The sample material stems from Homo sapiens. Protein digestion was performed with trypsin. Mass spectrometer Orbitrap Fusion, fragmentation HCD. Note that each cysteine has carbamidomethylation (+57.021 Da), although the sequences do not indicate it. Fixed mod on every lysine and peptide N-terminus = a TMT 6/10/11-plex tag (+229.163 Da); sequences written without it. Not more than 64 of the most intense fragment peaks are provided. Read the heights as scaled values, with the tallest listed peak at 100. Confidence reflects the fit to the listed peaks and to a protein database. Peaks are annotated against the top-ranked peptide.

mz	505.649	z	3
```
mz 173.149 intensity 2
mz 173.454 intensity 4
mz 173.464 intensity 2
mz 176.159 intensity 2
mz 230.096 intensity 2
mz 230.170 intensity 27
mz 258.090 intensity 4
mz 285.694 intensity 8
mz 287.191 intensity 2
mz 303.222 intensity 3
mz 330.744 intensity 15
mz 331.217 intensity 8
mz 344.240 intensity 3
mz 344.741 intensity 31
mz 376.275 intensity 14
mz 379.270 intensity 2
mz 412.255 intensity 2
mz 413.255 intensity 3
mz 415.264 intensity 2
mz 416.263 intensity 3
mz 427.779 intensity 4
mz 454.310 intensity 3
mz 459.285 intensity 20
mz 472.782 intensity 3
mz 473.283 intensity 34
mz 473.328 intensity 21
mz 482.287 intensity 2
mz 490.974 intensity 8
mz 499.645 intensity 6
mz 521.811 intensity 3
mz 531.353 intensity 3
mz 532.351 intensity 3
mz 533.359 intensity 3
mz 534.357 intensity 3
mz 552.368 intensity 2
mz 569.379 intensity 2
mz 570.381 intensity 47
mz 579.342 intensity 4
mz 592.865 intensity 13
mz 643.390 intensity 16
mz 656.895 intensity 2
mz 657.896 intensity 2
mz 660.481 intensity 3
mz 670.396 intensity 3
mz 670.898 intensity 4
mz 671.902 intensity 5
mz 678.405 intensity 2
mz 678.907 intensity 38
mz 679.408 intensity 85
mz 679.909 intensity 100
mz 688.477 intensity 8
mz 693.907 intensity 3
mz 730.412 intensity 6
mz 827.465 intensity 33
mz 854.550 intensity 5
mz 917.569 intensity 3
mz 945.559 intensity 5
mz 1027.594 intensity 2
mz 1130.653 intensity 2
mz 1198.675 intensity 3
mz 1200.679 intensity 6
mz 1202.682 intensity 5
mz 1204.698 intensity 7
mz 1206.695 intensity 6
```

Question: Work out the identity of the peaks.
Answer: 376.275 (y1 +K); 473.328 (y2 +P); 570.381 (y3 +P); 285.694 (y3++); 730.412 (y4 +C); 827.465 (y5 +P); 592.865 (y6++ +K); 331.217 (b1 +T); 688.477 (b2 +K); 344.741 (b2++); 945.559 (b4 +PC); 473.283 (b4++); 521.811 (b5++ +P); 552.368 (y3-H2O); 303.222 (a1); 660.481 (a2); 917.569 (a4); 499.645 (precursor-H2O+++); 230.170 (cleaved tag)

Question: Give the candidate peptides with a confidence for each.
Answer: TKPCPPK
Match confidence: 0.99
Also possible: n/a

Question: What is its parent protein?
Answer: Late cornified envelope-like proline-rich protein 1 (LELP1, Q5T871), residues 75 to 81.

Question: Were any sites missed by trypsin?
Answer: None present.

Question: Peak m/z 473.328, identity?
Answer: m/z 473.328 corresponds to y2, i.e. the last 2 residues (PK), charge 1+.